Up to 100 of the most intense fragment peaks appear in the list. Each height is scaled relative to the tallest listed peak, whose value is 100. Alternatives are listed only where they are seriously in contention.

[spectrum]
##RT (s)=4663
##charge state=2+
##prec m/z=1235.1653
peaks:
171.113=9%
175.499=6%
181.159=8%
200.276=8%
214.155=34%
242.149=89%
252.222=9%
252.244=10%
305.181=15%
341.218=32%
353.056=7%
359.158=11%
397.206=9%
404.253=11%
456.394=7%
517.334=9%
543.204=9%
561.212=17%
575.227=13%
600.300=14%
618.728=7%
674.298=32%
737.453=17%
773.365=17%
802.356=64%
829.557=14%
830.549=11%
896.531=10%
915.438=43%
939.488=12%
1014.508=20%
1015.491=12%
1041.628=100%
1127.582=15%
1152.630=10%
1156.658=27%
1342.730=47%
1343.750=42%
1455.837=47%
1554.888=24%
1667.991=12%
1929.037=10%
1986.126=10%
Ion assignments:
305.181 y3 +SAK
404.253 y4 +V
517.334 y5 +I
829.557 y8 +ALK
1041.628 y10 +PD
1156.658 y11 +D
1342.730 y12 +W
1554.888 y14 +VI
1667.991 y15 +L
171.113 b1 +[Carbamidomethyl]-I
242.149 b2 +A
341.218 b3 +V
600.300 b6 +GSD
802.356 b8 +SD
915.438 b9 +L
1014.508 b10 +V
1127.582 b11 +I
214.155 a2
359.158 internal VGSD
397.206 internal PDAL
Candidates:
- [Carbamidomethyl]-IAVGSDSDLVIWDPDALKIVSAK | probable, 90%
Modified residues: carbamidomethylation on the N-terminus | Calculated mass: 2468.3163 Da | Matched intensity: 65% | Backbone bonds with an ion: 14 of 22 | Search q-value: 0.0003 | Protein: Dihydropyrimidinase-related protein 3 (Dpysl3, Q62188) | Residues whose order the peaks leave open: G4-D6, S7-D8, P14-D15, A16-K18, S21-K23

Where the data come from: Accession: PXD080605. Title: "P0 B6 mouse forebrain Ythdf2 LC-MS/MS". Source species: Mus musculus. Recorded for this sample: strain: C57BL/6; material: forebrain; time: postnatal day 0; genotype: Mettl14 conditional knockout (Nestin-Cre); treatment: Ythdf2 antibody pull-down; extract: co-immunoprecipitation, in-gel digest. Protease: trypsin. Tandem mass spectra were obtained on Q Exactive Plus by means of HCD fragmentation.